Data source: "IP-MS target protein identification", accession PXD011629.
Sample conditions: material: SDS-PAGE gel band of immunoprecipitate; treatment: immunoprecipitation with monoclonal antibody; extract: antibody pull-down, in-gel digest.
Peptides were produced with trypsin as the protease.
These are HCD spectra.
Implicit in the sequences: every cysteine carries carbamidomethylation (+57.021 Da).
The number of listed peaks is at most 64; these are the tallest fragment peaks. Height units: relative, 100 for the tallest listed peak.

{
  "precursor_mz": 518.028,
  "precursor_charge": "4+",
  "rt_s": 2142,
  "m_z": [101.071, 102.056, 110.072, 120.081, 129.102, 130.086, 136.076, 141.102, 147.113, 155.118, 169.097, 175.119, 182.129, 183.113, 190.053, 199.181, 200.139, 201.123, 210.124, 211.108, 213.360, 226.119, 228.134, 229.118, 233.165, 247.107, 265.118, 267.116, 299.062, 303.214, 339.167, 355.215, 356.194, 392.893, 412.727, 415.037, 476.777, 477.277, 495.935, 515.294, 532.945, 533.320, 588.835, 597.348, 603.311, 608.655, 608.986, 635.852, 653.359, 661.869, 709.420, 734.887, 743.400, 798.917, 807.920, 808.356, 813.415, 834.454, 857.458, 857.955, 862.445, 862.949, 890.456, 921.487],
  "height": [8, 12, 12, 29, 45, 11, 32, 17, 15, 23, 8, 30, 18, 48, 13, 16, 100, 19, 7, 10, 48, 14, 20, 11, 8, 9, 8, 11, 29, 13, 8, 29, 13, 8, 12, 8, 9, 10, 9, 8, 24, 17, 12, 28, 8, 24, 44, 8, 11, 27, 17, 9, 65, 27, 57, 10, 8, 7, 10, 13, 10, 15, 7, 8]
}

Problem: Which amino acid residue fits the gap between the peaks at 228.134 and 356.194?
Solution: Difference 128.060, in line with glutamine (Q) (residue mass 128.059).

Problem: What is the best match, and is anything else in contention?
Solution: {"NLQVEYEQLKDQHLRR": "99%"}

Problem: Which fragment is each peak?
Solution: {"175.119": "y1 +R", "709.420": "y5", "355.215": "y5++", "412.727": "y6++ +D", "476.777": "y7++ +K", "533.320": "y8++ +L", "597.348": "y9++ +Q", "661.869": "y10++ +E", "743.400": "y11++ +Y", "495.935": "y11+++", "807.920": "y12++ +E", "857.458": "y13++ +V", "921.487": "y14++ +Q", "228.134": "b2 +NL", "356.194": "b3 +Q", "588.835": "y9-NH3++", "653.359": "y10-NH3++", "734.887": "y11-NH3++", "798.917": "y12-H2O++", "210.124": "b2-H2O", "211.108": "b2-NH3", "339.167": "b3-NH3", "200.139": "a2", "201.123": "internal VE-CO", "229.118": "internal VE", "101.071": "imm(Q)", "102.056": "imm(E)", "110.072": "imm(H)", "136.076": "imm(Y)", "477.277": "y7++ iso1", "857.955": "y13++ iso1"}

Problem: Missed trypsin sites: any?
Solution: Uncut after K10 and R15; total 2.